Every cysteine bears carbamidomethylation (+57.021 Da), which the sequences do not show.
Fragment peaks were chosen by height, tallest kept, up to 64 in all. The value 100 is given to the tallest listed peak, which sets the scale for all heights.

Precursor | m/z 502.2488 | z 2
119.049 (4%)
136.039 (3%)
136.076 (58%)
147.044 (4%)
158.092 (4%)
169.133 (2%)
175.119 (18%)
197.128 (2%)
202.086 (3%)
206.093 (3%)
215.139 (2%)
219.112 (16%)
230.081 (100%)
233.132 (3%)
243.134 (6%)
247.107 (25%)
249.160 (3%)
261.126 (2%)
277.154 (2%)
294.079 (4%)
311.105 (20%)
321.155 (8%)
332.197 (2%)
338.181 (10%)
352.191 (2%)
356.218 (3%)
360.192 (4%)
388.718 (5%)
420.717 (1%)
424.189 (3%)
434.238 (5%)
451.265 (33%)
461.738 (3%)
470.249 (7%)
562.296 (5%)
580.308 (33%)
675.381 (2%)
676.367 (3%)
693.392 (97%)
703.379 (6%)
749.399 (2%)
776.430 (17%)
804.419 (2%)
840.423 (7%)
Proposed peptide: YM(ox)LELYR [0.99]
Modifications: oxidation on M2
Formula: C46H70N10O13S
Calculated mass: 1002.4845 Da
Precursor mass error: -1.4 ppm
Bond coverage: 6 of 6
Organism: Homo sapiens
Observed mass: 1002.483 Da
Residues whose order the peaks leave open: none
Identified fragments: 175.119 y1 +R | 338.181 y2 +Y | 451.265 y3 +L | 580.308 y4 +E | 693.392 y5 +L | 840.423 y6 +M(ox) | 420.717 y6 2+ | 311.105 b2 +YM(ox) | 424.189 b3 +L | 158.092 y1-NH3 | 321.155 y2-NH3 | 434.238 y3-NH3 | 562.296 y4-H2O | 675.381 y5-H2O | 676.367 y5-NH3 | 776.430 y6-CH4SO | 388.718 y6-CH4SO 2+ | 247.107 b2-CH4SO | 360.192 b3-CH4SO | 470.249 parent-CH4SO 2+ | 215.139 internal LE-CO | 233.132 internal M(ox)L-CO | 243.134 internal LE | 249.160 internal LY-CO | 261.126 internal M(ox)L | 277.154 internal LY | 356.218 internal LEL | 136.076 imm Y

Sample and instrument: In terms of species, the sample is from Homo sapiens. Digestion enzyme: trypsin. The peptide ions were fragmented by HCD.